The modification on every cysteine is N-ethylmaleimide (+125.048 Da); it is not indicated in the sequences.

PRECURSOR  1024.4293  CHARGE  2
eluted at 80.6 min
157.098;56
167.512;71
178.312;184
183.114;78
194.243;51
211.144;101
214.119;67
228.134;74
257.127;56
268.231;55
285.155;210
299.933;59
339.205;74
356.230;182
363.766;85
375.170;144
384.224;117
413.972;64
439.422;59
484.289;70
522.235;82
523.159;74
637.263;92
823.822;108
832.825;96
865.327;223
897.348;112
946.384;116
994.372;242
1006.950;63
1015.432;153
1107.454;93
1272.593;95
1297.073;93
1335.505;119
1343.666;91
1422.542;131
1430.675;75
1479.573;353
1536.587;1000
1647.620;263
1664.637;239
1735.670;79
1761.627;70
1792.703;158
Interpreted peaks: [(157.098, "b2"), (214.119, "GVG internal"), (228.134, "VGA internal"), (257.127, "GAQ internal"), (285.155, "GVGA internal"), (356.230, "a5"), (375.170, "y2"), (384.224, "b5"), (522.235, "y3"), (637.263, "y4"), (823.822, "y12-H2O^2"), (832.825, "y12^2"), (865.327, "y5"), (946.384, "y15^2"), (994.372, "y6"), (1015.432, "parent-H2O^2"), (1107.454, "y7"), (1335.505, "y8"), (1422.542, "y9"), (1479.573, "y10"), (1536.587, "y11"), (1647.620, "y12-NH3"), (1664.637, "y12"), (1735.670, "y13"), (1792.703, "y14")]
Candidate: VGVGAQGGSCLECDFCK
Estimated confidence: 99%
Modified residues: only the fixed ones
Elemental formula: C86H130N22O30S3
Theoretical neutral mass: 2046.8485 Da
Share of listed intensity explained: 73%
Residues whose order the peaks leave open: V1-G2, C16-K17

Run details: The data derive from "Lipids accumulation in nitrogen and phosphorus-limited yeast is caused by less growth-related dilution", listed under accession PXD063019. Organisms in this study: Yarrowia lipolytica and Rhodotorula toruloides. The digesting enzyme was trypsin. Peptide fragmentation: HCD.